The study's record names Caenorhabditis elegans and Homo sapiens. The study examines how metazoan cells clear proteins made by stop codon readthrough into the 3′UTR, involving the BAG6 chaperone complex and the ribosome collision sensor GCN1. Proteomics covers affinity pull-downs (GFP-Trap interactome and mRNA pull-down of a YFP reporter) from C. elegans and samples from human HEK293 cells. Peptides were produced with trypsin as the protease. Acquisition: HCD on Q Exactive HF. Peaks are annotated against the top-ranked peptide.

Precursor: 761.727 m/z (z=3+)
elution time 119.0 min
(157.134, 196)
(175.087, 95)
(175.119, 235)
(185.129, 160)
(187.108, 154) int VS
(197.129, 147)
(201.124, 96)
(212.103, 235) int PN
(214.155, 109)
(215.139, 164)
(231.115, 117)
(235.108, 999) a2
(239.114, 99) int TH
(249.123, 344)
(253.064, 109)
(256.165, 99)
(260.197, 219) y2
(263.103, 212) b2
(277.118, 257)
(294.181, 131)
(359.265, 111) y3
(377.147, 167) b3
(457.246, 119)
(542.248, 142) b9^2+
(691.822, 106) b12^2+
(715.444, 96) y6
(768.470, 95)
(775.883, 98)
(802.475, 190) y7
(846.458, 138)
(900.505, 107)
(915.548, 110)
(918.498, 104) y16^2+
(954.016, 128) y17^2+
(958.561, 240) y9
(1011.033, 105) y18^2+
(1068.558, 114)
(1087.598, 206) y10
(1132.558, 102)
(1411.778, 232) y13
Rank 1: DFNAK(+58.01)THPNIEGVSNLEVIK
Reliability: 70%
Not ruled out: none